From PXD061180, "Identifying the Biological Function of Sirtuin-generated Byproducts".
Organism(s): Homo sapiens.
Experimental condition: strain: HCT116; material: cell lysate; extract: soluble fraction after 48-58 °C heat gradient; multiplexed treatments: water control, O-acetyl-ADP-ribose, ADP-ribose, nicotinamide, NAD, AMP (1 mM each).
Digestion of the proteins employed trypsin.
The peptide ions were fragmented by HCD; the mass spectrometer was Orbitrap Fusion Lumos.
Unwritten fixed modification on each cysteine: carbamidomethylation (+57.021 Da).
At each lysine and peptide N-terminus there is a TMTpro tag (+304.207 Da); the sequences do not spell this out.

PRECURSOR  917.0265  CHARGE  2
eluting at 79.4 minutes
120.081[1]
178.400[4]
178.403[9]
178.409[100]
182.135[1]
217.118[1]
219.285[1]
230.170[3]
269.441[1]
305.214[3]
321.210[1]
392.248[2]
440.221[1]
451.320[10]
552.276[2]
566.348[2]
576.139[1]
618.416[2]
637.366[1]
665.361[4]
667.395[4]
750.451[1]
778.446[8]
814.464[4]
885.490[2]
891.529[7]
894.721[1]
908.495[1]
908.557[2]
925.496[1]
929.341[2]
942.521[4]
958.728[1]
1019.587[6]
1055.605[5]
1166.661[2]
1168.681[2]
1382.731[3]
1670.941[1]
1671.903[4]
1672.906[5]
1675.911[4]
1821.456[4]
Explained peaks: 451.320 (y1+), 566.348 (y2+), 667.395 (y3+), 814.464 (y4+), 942.521 (y5+), 1055.605 (y6+), 1168.681 (y7+), 392.248 (b1+), 552.276 (b2+), 665.361 (b3+), 778.446 (b4+), 891.529 (b5+), 1019.587 (b6+), 1166.661 (b7+), 1382.731 (b9+), 925.496 (y5-NH3+), 637.366 (a3+), 750.451 (a4+), 120.081 (imm(F)), 305.214 (tag ion)
Peptide: SCLLLQFTDK
ID confidence: very high
Elemental formula: C70[13C]14H139N15[15N]4O23S; Monoisotopic mass: 1832.0363 Da; Precursor mass error: +1.2 ppm; Precursor neutral mass: 1832.038 Da; Residues whose order the peaks leave open: none